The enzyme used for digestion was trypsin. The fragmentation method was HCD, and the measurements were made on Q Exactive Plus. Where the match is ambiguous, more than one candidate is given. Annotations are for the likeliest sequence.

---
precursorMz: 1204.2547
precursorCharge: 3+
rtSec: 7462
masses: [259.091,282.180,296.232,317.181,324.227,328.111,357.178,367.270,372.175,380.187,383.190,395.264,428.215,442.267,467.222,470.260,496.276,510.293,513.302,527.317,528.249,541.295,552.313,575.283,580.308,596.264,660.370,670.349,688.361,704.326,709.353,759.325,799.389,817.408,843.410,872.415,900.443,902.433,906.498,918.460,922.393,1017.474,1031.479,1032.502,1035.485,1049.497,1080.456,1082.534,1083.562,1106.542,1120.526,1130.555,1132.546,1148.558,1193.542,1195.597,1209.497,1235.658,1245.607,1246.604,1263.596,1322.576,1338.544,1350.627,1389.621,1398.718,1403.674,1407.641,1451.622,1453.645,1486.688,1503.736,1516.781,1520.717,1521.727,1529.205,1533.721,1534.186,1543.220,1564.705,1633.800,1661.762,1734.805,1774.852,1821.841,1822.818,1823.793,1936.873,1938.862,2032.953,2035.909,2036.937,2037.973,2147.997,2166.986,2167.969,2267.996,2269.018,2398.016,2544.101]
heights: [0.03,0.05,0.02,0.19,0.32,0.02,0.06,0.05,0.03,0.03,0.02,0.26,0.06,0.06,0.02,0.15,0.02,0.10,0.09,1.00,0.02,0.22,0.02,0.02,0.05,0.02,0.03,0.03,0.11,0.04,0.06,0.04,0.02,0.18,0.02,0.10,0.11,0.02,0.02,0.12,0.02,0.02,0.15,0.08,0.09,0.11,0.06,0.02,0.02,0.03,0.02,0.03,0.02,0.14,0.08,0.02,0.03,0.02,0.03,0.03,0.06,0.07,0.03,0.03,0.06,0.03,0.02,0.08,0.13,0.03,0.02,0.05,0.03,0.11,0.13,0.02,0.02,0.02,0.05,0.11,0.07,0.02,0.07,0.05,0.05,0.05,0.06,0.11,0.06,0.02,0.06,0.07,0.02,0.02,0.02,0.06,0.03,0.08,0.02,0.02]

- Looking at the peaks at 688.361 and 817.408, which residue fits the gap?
  The residue matching the gap of 129.047 is glutamate (E), residue mass 129.043.

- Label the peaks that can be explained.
  317.181 y3; 527.317 y5; 906.498 y8; 510.293 y9++; 1235.658 y11; 1398.718 y12; 357.178 b4; 470.260 b5; 541.295 b6; 688.361 b7; 817.408 b8; 918.460 b9; 1049.497 b10; 1148.558 b11; 1263.596 b12; 1350.627 b13; 1407.641 b14; 1520.717 b15; 1633.800 b16; 670.349 b7-H2O; 799.389 b8-H2O; 900.443 b9-H2O; 1031.479 b10-H2O; 1130.555 b11-H2O; 1389.621 b14-H2O; 1533.721 b28-H2O++; 442.267 a5; 513.302 a6; 660.370 a7; 259.091 internal-EE; 324.227 internal-LPL; 372.175 internal-IEE; 395.264 internal-PLIA; 467.222 internal-ESLH; 1521.727 b15 isotope

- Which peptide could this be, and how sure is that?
  - AGVELAFETMVDSGIIEESAYYESLHELPLIAN | secure, 99%

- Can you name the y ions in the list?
  y3, y5, y8, y9, y11 and y12.

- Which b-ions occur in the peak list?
  b4, b5, b6, b7, b8, b9, b10, b11, b12, b13, b14, b15 and b16.